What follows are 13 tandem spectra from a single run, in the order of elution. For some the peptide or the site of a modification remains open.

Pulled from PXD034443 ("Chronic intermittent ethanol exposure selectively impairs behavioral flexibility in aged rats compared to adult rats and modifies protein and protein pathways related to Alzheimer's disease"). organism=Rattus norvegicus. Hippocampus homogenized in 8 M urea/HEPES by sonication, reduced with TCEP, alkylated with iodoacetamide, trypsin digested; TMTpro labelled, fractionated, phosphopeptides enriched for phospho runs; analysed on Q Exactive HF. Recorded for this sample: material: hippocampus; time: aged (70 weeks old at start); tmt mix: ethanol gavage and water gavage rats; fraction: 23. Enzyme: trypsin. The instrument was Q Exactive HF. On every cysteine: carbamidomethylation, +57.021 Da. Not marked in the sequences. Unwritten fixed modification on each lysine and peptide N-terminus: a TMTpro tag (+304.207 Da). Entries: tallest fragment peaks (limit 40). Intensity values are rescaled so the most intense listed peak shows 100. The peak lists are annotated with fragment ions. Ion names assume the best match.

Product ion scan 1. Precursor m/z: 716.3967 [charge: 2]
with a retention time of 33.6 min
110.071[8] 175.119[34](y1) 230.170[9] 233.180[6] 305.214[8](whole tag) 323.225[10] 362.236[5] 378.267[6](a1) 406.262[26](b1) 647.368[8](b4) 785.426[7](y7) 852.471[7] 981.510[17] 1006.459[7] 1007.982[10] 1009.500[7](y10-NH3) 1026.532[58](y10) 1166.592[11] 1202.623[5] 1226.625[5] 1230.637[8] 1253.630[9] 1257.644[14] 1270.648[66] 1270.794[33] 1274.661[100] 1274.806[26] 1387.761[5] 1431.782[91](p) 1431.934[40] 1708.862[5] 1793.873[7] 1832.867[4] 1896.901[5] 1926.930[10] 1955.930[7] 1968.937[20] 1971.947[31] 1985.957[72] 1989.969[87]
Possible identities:
  TPGSPTNLANR, 65%
  other, 35%

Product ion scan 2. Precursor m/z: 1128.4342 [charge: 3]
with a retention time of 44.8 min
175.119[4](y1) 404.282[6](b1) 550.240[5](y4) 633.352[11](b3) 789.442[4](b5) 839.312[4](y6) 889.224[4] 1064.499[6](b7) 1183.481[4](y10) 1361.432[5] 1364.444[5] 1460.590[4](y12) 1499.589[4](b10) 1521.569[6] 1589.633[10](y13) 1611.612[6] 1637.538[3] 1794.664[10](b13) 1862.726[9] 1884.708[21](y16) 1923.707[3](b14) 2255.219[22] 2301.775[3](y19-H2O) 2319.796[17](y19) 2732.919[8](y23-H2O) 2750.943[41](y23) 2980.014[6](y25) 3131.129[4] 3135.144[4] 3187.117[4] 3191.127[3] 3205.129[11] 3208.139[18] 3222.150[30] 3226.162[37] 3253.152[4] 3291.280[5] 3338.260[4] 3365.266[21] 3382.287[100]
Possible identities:
  VNDGVCDCCDGTDEYNSGTVCENTCR + a sodium ion in place of a proton (+21.982 Da) (site open), 40%
  other, 60%

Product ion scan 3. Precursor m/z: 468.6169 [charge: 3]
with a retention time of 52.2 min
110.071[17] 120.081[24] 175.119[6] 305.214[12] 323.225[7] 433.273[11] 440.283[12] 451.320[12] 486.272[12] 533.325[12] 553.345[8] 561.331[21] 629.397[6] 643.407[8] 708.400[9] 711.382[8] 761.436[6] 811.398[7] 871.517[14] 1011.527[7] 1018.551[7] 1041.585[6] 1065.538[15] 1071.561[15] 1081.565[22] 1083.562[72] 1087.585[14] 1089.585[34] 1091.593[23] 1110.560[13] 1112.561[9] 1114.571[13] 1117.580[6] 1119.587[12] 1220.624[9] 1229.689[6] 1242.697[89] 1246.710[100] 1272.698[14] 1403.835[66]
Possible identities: not identified

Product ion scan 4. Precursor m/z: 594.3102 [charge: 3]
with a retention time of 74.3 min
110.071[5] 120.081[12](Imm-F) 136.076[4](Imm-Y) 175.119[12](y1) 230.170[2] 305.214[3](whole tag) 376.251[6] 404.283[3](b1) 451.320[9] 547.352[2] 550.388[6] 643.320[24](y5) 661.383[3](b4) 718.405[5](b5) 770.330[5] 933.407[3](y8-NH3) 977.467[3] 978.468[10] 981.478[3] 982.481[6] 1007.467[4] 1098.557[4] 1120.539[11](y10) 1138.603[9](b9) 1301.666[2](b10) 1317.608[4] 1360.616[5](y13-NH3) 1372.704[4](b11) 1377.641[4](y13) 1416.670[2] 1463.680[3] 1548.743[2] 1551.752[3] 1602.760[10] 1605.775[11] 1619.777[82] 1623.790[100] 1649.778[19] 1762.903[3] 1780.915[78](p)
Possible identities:
  VAGEGLAVDYAFSR, carrying a sodium ion in place of a proton (+21.982 Da) at an undetermined site, 90%
Protein: AP-3 complex subunit beta (Ap3b2, A0ABK0LE23)

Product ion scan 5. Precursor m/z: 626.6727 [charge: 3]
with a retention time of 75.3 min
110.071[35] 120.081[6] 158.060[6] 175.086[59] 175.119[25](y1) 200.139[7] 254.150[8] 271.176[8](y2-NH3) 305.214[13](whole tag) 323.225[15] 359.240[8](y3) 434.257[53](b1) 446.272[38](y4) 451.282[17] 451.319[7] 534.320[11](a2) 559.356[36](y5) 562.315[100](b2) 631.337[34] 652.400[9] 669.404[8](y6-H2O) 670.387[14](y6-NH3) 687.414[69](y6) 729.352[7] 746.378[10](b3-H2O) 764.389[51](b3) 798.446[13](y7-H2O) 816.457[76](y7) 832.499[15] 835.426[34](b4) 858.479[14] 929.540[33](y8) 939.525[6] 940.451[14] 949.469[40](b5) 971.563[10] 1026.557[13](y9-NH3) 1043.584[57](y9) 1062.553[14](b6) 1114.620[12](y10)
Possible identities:
  EQW[Oxidation]ANLEQLSAIR, 90%
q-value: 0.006
Protein: Spectrin beta chain (Sptbn1, A6JQC5)

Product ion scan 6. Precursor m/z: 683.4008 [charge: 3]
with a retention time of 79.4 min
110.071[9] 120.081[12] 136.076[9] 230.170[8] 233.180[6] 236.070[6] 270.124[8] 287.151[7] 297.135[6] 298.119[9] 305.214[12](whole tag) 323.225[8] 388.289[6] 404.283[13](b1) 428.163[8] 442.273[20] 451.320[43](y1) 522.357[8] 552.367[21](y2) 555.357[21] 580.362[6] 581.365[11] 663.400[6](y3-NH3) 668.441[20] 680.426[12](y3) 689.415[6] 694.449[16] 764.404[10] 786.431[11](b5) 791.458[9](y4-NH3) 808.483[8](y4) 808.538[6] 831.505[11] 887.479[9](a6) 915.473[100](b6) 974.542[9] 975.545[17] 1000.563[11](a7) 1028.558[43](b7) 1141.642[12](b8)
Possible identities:
  VLDD[Dehydrated]GELLVQQTK, 40%
  VLD[Dehydrated]DGELLVQQTK, 40%
  other, 20%
The peaks do not settle the modification site.
Protein: Vesicle-fusing ATPase (Nsf, Q9QUL6)

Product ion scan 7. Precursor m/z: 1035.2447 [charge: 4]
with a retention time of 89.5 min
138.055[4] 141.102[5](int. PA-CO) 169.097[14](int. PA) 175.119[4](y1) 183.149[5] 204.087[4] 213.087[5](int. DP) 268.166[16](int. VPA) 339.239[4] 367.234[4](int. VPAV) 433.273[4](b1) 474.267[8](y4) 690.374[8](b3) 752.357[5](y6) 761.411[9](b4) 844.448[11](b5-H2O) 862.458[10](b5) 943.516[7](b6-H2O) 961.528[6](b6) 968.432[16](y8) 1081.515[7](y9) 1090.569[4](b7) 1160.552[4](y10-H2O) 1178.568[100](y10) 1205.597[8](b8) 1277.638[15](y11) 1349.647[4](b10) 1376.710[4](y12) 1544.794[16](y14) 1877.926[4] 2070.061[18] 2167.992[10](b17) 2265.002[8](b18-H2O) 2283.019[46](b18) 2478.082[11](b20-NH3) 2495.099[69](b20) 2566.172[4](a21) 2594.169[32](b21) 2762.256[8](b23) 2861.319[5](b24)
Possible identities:
  QEQATVEDSGPVEINEDDPDVPAVVPLSEYDAVER, carrying a sodium ion in place of a proton (+21.982 Da) at an undetermined site, 90%
Protein: A-kinase anchor protein 12 (Akap12, Q5QD51)

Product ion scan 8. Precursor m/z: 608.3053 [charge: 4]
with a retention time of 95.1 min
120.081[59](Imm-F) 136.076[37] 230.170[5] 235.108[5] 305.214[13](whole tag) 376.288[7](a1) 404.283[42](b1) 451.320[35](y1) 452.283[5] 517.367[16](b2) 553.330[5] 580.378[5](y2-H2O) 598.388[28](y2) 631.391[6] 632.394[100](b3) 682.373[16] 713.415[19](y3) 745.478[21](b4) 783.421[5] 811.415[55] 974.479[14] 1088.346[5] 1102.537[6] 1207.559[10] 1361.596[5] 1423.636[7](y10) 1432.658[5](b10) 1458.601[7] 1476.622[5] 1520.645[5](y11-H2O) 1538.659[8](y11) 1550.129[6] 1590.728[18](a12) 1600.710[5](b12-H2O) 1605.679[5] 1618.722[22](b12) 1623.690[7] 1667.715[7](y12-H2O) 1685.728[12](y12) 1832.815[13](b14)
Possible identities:
  VIDIFDTDGNGEVDFK, carrying a calcium ion in place of two protons (+37.947 Da) at an undetermined site, 90%
Protein: Calcineurin subunit B type 1 (Ppp3r1, P63100)

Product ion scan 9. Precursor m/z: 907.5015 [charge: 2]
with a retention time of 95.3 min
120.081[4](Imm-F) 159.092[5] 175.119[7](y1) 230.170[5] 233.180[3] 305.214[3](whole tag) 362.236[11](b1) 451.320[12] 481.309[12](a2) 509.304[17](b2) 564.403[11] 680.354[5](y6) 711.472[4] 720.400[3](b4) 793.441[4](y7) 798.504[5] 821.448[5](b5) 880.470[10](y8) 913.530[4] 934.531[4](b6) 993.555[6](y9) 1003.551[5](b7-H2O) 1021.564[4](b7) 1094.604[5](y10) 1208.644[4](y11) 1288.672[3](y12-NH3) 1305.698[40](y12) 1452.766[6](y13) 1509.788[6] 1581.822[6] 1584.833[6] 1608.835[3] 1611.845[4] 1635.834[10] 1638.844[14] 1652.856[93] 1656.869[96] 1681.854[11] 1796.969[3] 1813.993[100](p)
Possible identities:
  GFPNTISIGGLFMR, 99%
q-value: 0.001
Protein: Glutamate receptor 3 (Gria3, P19492)

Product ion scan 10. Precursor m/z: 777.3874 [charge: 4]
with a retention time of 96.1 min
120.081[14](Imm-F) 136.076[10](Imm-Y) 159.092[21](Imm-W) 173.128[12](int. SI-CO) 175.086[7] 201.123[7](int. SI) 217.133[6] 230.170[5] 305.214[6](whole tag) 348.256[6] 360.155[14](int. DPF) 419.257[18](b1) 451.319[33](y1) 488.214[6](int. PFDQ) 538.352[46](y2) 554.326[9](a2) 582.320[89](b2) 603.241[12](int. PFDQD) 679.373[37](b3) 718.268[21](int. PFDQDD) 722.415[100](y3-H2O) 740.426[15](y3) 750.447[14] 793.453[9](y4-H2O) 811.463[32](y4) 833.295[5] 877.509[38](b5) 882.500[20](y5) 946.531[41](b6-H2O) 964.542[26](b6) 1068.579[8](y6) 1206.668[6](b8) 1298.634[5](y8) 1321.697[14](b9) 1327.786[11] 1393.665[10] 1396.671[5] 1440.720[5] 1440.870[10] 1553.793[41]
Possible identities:
  NYPVVSIEDPFDQDDWAAW[Oxidation]SK, 90%
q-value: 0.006
Protein: Gamma-enolase (Eno2, P07323)

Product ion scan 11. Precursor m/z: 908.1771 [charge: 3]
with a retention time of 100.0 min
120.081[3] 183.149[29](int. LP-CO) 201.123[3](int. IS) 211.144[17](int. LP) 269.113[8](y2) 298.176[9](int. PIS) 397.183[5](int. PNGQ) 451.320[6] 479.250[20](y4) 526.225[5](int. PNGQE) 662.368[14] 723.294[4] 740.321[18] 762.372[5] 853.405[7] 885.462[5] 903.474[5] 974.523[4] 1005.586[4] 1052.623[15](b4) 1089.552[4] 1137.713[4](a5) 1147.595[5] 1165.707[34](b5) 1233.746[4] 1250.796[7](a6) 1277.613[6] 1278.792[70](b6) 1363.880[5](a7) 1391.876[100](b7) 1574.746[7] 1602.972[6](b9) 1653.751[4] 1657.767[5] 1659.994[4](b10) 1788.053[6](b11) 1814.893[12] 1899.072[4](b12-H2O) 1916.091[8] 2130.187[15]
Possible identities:
  DKAELILPNGQEVDIPISY, 99%
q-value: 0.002
Protein: Microtubule-associated protein 1B (Map1b, P15205)

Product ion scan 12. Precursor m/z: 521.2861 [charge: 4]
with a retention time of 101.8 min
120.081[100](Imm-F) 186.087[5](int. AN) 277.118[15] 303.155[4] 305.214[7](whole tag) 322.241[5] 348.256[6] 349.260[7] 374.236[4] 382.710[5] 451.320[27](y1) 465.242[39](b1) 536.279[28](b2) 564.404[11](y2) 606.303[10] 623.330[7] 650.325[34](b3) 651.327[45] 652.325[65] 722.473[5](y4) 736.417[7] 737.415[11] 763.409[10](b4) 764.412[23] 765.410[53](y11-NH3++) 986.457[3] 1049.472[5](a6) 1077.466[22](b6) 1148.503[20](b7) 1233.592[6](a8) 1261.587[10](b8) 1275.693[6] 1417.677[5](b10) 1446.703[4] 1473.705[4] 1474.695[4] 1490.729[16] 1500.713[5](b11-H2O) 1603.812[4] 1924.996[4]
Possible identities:
  CANLFEALVGTLK, carrying a calcium ion in place of two protons (+37.947 Da) at an undetermined site, 90%
Protein: Costars family protein ABRACL (Abracl, A6JP92)

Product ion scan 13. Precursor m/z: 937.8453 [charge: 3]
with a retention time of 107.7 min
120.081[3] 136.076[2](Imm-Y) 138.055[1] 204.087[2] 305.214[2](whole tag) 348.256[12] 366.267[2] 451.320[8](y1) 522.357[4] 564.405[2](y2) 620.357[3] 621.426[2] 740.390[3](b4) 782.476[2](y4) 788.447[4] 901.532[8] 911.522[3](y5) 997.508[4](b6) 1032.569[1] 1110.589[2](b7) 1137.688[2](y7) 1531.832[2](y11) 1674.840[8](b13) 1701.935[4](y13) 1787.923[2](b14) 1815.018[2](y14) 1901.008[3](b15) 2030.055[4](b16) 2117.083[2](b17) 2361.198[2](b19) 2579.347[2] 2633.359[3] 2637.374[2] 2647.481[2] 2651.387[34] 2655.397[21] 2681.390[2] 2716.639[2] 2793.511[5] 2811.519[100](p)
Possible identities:
  GYTNWAIGLSVADLIESMLK with a sodium ion in place of a proton (+21.982 Da) (unlocalised), 90%
Protein: L-lactate dehydrogenase B chain (Ldhb, P42123)